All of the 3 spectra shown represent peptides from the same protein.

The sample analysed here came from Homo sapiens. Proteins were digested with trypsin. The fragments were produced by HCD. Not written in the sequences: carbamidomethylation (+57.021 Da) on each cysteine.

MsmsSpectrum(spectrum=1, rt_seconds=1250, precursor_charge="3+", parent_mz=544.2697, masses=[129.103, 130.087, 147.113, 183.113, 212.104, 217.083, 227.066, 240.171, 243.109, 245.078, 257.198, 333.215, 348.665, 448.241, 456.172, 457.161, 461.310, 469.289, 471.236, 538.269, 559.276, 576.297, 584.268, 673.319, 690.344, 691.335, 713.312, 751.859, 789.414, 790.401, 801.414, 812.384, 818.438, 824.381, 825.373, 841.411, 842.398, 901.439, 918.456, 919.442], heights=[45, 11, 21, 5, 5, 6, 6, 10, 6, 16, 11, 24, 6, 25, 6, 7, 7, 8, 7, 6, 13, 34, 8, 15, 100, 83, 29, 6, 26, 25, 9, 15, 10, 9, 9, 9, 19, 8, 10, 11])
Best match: KKPN(+0.98)EDEVNQDSVK
Confidence in the match: 98%
Peak annotations: b2++ (129.103); y1-NH3 (130.087); y1 (147.113); internal-N(+0.98)E-CO (217.083); internal-N(+0.98)E-H2O (227.066); b2-NH3 (240.171); internal-NQ (243.109); internal-N(+0.98)E (245.078); b2 (257.198); y3 (333.215); b6-NH3++ (348.665); y4 (448.241); internal-PN(+0.98)ED (457.161); b8++ (471.236); precursor-H2O+++ (538.269); y5-NH3 (559.276); y5 (576.297); y6-NH3 (673.319); y6 (690.344); y13++ (751.859); y7 (789.414); b7-H2O (824.381); b7-NH3 (825.373); b7 (842.398); y8 (918.456)

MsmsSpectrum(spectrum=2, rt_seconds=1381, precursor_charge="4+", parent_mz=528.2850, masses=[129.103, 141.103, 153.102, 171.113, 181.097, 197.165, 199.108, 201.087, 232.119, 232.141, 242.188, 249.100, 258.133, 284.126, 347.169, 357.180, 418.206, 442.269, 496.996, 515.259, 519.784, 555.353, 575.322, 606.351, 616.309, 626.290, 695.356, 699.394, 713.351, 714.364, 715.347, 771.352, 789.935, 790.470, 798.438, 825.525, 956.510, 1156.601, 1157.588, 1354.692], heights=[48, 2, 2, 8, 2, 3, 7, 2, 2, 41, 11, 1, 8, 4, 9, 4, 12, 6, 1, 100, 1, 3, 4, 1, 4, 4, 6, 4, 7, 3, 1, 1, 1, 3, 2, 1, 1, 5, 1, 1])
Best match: IKAEIKAAKADEEPTPADGR
Confidence in the match: 98%
Peak annotations: internal-PT-CO (171.113); internal-PT-H2O (181.097); internal-PT (199.108); internal-AE (201.087); y2 (232.141); b2 (242.188); y5++ (258.133); internal-PAD (284.126); y3 (347.169); y7++ (357.180); y4 (418.206); b4 (442.269); y5 (515.259); b5 (555.353); y6 (616.309); y7-H2O (695.356); b13++ (699.394); y7 (713.351); b15-NH3++ (789.935); b15++ (798.438); b8 (825.525)

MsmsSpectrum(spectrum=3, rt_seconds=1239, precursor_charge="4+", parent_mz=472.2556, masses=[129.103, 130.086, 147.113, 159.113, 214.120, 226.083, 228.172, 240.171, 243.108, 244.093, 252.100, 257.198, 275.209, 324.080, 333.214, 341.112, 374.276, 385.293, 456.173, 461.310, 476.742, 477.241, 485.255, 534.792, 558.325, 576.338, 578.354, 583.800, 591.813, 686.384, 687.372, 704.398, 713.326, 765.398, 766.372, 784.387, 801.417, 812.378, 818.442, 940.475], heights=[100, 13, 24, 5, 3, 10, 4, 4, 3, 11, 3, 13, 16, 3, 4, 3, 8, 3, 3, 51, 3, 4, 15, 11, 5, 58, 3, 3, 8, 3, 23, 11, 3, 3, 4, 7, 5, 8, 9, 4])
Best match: KKKPNEDEVNQDSVKK
Confidence in the match: 99%
Peak annotations: b2++ (129.103); y1-NH3 (130.086); y1 (147.113); internal-VN (214.120); internal-NE-H2O (226.083); internal-VK (228.172); b2-NH3 (240.171); internal-NQ (243.108); internal-NE (244.093); b2 (257.198); y2 (275.209); y3 (374.276); b3 (385.293); internal-PNED (456.173); y4 (461.310); b8-NH3++ (476.742); b8-NH3++ 13C (477.241); b8++ (485.255); b9++ (534.792); y5-H2O (558.325); y5 (576.338); b10++ (591.813); y6-H2O (686.384); y6-NH3 (687.372); y6 (704.398); y7-NH3 (801.417); y7 (818.442)

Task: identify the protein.
Uncharacterized protein KIAA1143 (KIAA1143, Q96AT1).

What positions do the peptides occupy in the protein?
IKAEIKAAKADEEPTPADGR (75-94), KKKPNEDEVNQDSVKK (118-133), KKPNEDEVNQDSVK (119-132).

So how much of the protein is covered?
Of 154 residues, they cover 36 (23%).